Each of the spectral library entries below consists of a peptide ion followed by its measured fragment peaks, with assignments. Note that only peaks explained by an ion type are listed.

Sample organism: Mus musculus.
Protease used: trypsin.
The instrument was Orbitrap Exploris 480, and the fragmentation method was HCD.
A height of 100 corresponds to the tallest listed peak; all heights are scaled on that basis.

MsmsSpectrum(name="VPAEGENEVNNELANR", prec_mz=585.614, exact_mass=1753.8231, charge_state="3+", moz=[169.135, 175.120, 289.163, 360.198, 473.285, 484.206, 602.329, 697.312, 716.373, 813.390, 826.350, 830.412], y=[18, 44, 15, 33, 78, 15, 40, 23, 42, 49, 77, 100], ion=["a2", "y1", "y2", "y3", "y4", "internal-PAEGE", "y5", "b7", "y6", "y7-NH3", "b8", "y7"])
ID confidence: confident